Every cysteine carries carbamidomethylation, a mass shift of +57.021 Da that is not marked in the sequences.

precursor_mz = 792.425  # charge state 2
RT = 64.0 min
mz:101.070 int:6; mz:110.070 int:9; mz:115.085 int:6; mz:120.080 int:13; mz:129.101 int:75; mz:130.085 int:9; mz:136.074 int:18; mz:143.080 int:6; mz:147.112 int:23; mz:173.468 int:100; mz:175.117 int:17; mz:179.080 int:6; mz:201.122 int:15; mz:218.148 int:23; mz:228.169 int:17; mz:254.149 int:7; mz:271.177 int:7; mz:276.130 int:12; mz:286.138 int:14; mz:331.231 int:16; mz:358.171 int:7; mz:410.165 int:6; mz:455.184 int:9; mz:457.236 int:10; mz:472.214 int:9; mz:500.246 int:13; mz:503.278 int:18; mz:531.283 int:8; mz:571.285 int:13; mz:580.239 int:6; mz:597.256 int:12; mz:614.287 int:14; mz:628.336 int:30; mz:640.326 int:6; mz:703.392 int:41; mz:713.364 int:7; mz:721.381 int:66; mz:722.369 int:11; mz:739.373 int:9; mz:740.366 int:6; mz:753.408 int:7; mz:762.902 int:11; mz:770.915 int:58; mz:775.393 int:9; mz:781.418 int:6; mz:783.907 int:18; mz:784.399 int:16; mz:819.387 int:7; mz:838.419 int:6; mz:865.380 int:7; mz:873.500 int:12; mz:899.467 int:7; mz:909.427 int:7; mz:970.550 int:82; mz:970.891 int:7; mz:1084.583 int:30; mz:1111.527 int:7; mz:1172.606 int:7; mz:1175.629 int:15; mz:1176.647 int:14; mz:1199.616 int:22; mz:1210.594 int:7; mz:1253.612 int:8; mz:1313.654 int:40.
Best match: [+43.0058]-VKNDNPGISIGDIAK (0.90)
PTMs: carbamylation on the N-terminus; Elemental formula: C67H114N20O24; Precursor neutral mass: 1582.835 Da; Residues the ladder does not order: G7-I8, S9-I10, G11-D12
Peak labels:
* 147.112 = y1
* 218.148 = y2
* 331.231 = y3
* 503.278 = y5
* 703.392 = y7
* 873.500 = y9
* 970.550 = y10
* 1084.583 = y11
* 1199.616 = y12
* 1313.654 = y13
* 721.381 = y14^2
* 143.080 = b1
* 271.177 = b2
* 500.246 = b4
* 614.287 = b5
* 1253.612 = b12
* 129.101 = y1-H2O
* 130.085 = y1-NH3
* 201.122 = y2-NH3
* 254.149 = b2-NH3
* 597.256 = b5-NH3
* 115.085 = a1
* 783.907 = prec-NH3^2
* 286.138 = internal IGD
* 358.171 = internal KND
* 472.214 = internal KNDN

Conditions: The material is from Labeo rohita. The protease used was trypsin. Data were collected with HCD fragmentation on Orbitrap Fusion.